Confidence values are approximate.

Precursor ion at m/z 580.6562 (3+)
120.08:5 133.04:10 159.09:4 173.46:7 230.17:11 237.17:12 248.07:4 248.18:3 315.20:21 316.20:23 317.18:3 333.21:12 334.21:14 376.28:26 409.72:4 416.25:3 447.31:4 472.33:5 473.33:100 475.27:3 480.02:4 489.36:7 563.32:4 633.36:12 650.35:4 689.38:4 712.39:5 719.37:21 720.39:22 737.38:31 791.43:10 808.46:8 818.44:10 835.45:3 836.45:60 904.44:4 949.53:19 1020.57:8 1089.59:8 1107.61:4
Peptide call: (+229.16)-WFSSVLASC(+57.02)PK(+229.16)
Chance of being right: 99%
Chemical formula: C75[13C]8H128N16[15N]2O20S
Monoisotopic mass: 1738.9482 Da
Precursor mass error: -0.8 ppm
Matched intensity: 76%
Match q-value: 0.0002
Protein match: Transcription factor A, mitochondrial (TFAM, Q00059)
Location: 41-51
Protein's organism: Homo sapiens
Annotation:
m/z 473.33: y2+
m/z 836.45: b5+
m/z 737.38: b4+
m/z 376.28: y1+
m/z 720.39: y4+
m/z 719.37: b4-H2O+
m/z 949.53: b6+
m/z 237.17: y2++
m/z 633.36: y3+
m/z 230.17: whole tag
m/z 791.43: y5+
m/z 818.44: b5-H2O+
m/z 133.04: Imm-C(cam)
m/z 1020.57: b7+
m/z 808.46: a5+
m/z 1089.59: b8-H2O+
m/z 120.08: Imm-F
m/z 650.35: b3+
m/z 1107.61: b8+
m/z 159.09: Imm-W
m/z 563.32: b2+
m/z 248.07: int SC(+57.02)
m/z 317.18: y3++
m/z 416.25: b1+

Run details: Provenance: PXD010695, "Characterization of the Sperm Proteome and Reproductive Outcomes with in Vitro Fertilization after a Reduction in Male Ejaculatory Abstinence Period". Source species: Homo sapiens. The sample: material: sperm from semen; clinical group: normal. The proteins underwent trypsin digestion. Mass spectrometer: Orbitrap Fusion. Fragmentation method: HCD.